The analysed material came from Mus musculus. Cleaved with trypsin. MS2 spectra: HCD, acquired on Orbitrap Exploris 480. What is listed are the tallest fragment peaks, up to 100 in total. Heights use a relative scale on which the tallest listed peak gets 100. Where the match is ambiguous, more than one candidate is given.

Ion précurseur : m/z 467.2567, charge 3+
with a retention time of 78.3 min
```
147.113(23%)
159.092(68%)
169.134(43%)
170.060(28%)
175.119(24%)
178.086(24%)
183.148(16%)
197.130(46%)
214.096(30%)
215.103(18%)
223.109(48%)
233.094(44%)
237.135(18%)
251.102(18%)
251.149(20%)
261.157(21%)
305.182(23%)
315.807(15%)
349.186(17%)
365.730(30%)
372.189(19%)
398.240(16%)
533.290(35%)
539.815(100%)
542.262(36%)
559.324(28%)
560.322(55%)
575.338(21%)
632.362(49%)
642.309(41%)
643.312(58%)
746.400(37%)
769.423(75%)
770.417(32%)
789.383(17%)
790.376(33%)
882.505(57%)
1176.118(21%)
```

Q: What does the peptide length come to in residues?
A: It contains 13 residues.

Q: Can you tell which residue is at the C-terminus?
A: Lysine, i.e. K.

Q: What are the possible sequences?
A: YSAPVIHVLDASK
Conf.: 99%

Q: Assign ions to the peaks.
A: 147.113 is y1; 305.182 is y3; 533.290 is y5; 632.362 is y6; 769.423 is y7; 882.505 is y8; 539.815 is y10 2+; 575.338 is y11 2+; 251.102 is b2; 233.094 is b2-H2O; 223.109 is a2

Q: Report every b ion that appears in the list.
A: b2.

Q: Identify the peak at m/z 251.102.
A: The ion b2 gives the peak at m/z 251.102; it corresponds to the first 2 residues (YS), charge 1+.